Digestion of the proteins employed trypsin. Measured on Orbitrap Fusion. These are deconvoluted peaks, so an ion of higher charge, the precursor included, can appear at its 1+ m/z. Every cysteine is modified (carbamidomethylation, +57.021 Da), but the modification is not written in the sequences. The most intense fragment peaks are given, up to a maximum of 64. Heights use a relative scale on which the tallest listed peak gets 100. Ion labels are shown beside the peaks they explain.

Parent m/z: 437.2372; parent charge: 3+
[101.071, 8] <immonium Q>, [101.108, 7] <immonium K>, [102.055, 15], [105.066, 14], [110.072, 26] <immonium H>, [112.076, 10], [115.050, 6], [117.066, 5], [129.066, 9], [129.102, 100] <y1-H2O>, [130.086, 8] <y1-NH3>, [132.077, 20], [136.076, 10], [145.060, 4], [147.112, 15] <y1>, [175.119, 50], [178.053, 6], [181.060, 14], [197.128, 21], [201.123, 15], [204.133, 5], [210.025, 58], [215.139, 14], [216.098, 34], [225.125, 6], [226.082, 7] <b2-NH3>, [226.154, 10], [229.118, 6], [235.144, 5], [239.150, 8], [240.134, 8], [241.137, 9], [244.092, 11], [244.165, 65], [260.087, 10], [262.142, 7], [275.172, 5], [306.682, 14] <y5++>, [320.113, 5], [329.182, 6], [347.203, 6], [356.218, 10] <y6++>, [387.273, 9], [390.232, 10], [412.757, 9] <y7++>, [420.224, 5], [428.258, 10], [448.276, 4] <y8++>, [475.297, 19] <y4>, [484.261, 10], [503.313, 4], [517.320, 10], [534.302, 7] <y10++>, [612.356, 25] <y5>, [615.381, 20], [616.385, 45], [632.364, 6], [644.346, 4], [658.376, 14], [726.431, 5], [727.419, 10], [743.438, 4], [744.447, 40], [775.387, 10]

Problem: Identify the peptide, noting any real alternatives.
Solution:
1. NQGDALVHATRK - 99%

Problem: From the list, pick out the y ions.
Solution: y1, y4, y5, y6, y7, y8 and y10.

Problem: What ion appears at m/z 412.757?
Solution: m/z 412.757: y7++, the last 7 residues (LVHATRK), charge 2+.